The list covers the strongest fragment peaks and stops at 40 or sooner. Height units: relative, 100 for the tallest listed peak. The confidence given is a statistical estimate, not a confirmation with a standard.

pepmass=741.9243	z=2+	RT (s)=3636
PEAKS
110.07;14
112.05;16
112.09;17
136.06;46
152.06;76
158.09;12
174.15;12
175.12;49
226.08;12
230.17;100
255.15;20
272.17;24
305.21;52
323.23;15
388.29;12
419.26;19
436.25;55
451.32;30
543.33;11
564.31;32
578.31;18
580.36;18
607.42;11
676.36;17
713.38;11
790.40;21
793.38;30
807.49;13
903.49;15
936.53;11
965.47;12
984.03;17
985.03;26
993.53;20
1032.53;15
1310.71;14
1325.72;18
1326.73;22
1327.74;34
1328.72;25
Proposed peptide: [+304.2071]-NQENLEK[+304.2071] (confidence 0.99)
Mods: a TMTpro tag on the N-terminus and a TMTpro tag on K7 | Molecular formula: C51[13C]14H109N13[15N]4O21 | Mass error: +0.4 ppm | Bond coverage: 6 of 6 | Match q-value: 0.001 | Residues the ladder does not order: none
Identified fragments: 305.21 [intact tag] | 419.26 [b1] | 451.32 [y1] | 580.36 [y2] | 676.36 [b3] | 790.40 [b4] | 807.49 [y4] | 903.49 [b5] | 936.53 [y5] | 1032.53 [b6]

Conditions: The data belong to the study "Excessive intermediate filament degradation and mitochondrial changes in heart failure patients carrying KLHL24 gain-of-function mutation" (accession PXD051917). The sample analysed here came from Homo sapiens. The study asks how a gain-of-function mutation in the ubiquitin ligase adaptor KLHL24 causes heart failure. It compares patient-derived induced pluripotent stem cell cardiomyocytes carrying the mutation with gene-repaired isogenic controls by TMT proteomics, and patient left ventricle tissue with control tissue by label-free proteomics. Digestion protease: trypsin. Spectra were recorded on Orbitrap Exploris 480 using HCD fragmentation.